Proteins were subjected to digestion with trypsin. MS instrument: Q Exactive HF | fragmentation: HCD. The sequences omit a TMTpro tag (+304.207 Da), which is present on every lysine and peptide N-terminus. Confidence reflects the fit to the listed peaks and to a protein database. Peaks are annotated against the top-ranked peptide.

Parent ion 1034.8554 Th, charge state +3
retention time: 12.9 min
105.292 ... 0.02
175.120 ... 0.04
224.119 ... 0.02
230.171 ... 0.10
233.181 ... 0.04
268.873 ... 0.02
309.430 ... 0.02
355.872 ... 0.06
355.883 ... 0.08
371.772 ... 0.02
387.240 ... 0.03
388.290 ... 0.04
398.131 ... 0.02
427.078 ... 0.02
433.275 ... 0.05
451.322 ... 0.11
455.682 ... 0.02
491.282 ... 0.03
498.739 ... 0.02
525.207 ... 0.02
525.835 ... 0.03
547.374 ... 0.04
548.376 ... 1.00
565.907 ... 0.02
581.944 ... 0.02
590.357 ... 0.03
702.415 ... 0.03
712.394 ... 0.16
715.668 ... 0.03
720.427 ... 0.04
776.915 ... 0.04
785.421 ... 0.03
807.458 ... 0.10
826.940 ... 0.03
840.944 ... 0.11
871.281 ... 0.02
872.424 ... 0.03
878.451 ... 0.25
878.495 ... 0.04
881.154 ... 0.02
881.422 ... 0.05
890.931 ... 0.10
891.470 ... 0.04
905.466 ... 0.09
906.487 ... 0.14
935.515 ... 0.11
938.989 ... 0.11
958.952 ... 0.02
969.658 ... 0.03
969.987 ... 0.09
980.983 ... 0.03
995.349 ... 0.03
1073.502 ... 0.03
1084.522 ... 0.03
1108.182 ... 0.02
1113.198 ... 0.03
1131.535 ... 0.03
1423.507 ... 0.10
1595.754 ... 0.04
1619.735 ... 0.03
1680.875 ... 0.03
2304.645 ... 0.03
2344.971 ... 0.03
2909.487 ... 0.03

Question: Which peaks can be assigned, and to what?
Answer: y1 +K 451.322, y2 +P 548.376, y4 +GD 720.427, y5 +S 807.458, y6 +A 878.495, y7 +G 935.515, b1 +Q 433.275, b4^2 +KAN 525.835, b5^2 +E 590.357, b7^2 +ED 712.394, b8^2 +E 776.915, b9 +Q 1680.875, b9^2 840.944, b10^2 +E 905.466, b11^2 +E 969.987, b14^2 +GGD 1084.522, y4-H2O 702.415

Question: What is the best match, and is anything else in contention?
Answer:
1. QKANEEDEQEEGGDGASGDPK	0.99

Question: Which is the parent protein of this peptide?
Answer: 28 kDa heat- and acid-stable phosphoprotein (Pdap1, Q3UHX2), residues 32 to 52.

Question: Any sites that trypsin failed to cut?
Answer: 1 (after K2).